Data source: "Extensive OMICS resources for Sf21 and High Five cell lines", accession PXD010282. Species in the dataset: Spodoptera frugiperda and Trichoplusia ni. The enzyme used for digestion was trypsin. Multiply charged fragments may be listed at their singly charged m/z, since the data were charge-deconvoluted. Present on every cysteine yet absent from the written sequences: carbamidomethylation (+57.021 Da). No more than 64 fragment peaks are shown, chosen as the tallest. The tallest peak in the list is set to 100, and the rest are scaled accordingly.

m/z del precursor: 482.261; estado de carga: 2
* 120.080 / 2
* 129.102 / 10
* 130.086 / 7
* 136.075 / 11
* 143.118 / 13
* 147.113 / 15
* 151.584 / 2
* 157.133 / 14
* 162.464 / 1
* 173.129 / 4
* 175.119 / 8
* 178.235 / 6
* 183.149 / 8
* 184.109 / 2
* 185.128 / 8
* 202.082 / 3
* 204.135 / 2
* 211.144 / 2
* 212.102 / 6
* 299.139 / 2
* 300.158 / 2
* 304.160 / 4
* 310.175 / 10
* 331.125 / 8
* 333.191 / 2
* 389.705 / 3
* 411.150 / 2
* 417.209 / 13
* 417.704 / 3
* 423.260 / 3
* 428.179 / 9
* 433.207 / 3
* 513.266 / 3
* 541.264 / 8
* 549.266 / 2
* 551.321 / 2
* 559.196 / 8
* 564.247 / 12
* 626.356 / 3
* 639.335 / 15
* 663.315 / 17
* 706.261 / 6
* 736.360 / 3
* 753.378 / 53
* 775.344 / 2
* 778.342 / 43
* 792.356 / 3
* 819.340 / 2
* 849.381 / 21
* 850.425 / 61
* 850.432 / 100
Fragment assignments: 129.102 [y1-H2O] | 130.086 [y1-NH3] | 136.075 [Imm-Y] | 147.113 [y1] | 183.149 [a2] | 184.109 [internal-PN-CO] | 202.082 [internal-NS] | 211.144 [b2] | 212.102 [internal-PN] | 310.175 [y2] | 331.125 [internal-NSE] | 417.209 [y7-NH3^2] | 423.260 [y3] | 428.179 [internal-PNSE] | 513.266 [a5] | 541.264 [b5] | 639.335 [y5] | 753.378 [y6] | 850.432 [y7]
Sequences that fit:
1. LPNSEIYK | 0.99
Monoisotopic mass: 962.5073 Da
Cleavages seen: 6 of 7
Species: Trichoplusia ni
Observed mass: 962.507 Da